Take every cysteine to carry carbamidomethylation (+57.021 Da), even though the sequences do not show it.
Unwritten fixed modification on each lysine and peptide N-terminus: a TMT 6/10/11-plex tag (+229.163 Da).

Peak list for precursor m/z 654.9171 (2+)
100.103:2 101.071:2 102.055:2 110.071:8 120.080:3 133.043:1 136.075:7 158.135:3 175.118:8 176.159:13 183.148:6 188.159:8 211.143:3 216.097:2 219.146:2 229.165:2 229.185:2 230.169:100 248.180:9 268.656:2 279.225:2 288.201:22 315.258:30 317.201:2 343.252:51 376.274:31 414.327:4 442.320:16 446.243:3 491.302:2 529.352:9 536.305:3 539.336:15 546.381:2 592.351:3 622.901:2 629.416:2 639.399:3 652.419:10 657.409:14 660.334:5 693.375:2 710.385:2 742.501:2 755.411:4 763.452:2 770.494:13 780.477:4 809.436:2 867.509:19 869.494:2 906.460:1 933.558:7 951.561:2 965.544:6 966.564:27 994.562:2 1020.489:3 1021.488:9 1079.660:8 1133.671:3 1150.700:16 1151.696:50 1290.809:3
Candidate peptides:
* LVSQLYK | 99%
Modifications: only the fixed ones; Molecular formula: C56[13C]8H107N11[15N]2O15; Theoretical neutral mass: 1307.8219 Da; Mass error: -1.7 ppm; Backbone bonds with an ion: 6 of 6; From protein: Citrate synthase (NEMVEDRAFT_v1g82156, A7RI62); Position in protein: 344-350; Neutral mass: 1307.820 Da
Ion assignments:
100.103 2 ?
101.071 2 immonium Q
102.055 2 ?
110.071 8 ?
120.080 3 ?
133.043 1 ?
136.075 7 immonium Y
158.135 3 ?
175.118 8 ?
176.159 13 ?
183.148 6 ?
188.159 8 ?
211.143 3 ?
216.097 2 int(SQ)
219.146 2 ?
229.165 2 ?
229.185 2 ?
230.169 100 cleaved tag
248.180 9 ?
268.656 2 ?
279.225 2 ?
288.201 22 ?
315.258 30 a1
317.201 2 ?
343.252 51 b1
376.274 31 y1
414.327 4 a2
442.320 16 b2
446.243 3 ?
491.302 2 ?
529.352 9 b3
536.305 3 ?
539.336 15 y2
546.381 2 ?
592.351 3 ?
622.901 2 ?
629.416 2 a4
639.399 3 b4-H2O
652.419 10 y3
657.409 14 b4
660.334 5 ?
693.375 2 ?
710.385 2 ?
742.501 2 a5
755.411 4 ?
763.452 2 y4-NH3
770.494 13 b5
780.477 4 y4
809.436 2 ?
867.509 19 y5
869.494 2 ?
906.460 1 ?
933.558 7 b6
951.561 2 ?
965.544 6 ?
966.564 27 ?
994.562 2 ?
1020.489 3 ?
1021.488 9 ?
1079.660 8 ?
1133.671 3 ?
1150.700 16 ?
1151.696 50 ?
1290.809 3 ?

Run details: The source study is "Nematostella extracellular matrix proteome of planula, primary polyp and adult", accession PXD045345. Organism of origin: Nematostella vectensis. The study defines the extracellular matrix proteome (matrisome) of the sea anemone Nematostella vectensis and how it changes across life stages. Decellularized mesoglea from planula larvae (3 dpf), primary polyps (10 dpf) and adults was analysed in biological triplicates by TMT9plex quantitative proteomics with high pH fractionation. Experimental condition: material: decellularized mesoglea (extracellular matrix). Digestion: trypsin. The mass spectrometer was Q Exactive.